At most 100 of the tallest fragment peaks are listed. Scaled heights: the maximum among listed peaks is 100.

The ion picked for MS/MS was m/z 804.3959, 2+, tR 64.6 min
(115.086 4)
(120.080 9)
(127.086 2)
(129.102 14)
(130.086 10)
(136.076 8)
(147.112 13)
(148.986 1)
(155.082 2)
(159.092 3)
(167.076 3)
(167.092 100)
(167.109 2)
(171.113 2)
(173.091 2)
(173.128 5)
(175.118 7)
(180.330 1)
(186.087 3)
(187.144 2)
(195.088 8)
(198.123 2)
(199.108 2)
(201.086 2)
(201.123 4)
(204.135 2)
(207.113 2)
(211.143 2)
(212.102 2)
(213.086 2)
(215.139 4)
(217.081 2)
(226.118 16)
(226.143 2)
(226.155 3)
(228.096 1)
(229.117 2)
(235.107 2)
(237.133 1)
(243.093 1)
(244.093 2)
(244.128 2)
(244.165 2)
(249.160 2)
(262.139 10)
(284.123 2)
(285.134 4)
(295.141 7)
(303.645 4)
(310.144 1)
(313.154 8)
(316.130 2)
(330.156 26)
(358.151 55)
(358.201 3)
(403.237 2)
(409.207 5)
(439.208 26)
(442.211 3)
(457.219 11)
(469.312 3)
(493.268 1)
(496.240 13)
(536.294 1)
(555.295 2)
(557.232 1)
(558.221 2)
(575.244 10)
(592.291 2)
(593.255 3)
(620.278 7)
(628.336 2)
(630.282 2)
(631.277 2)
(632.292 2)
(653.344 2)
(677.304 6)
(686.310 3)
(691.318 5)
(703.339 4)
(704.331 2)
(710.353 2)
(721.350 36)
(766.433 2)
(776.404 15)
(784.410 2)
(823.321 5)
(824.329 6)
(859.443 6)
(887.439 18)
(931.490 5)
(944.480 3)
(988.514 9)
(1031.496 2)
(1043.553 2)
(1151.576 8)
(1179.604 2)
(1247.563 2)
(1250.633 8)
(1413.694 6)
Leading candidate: H(cam)YVYGPLPQSFDK (leaning, 75%); else (cam)-HYVYGPLPQSFDK (doubtful, 15%)
Fragment ions under the best match:
immonium F: 120.080
internal GP-CO: 127.086
y1-H2O: 129.102
y1-NH3: 130.086
immonium Y: 136.076
y1: 147.112
internal GP: 155.082
a1: 167.092
internal PQ-CO: 198.123
internal SF-CO: 207.113
internal PL: 211.143
internal PQ: 226.118
internal SF: 235.107
y2-H2O: 244.128
y2: 262.139
a2: 330.156
b2: 358.151
y3: 409.207
b3-H2O: 439.208
b3: 457.219
y4: 496.240
internal PQSFD: 575.244
a4: 592.291
b4: 620.278
b5: 677.304
y6-H2O: 703.339
y6-NH3: 704.331
y6: 721.350
a7: 859.443
b7: 887.439
y8: 931.490
y9: 988.514
y10: 1151.576
y11: 1250.633
y12: 1413.694

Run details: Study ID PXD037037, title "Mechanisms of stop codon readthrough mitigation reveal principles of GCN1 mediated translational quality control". Species in the dataset: Caenorhabditis elegans and Homo sapiens. Protease used: trypsin. Instrument: Q Exactive HF; fragmentation: HCD.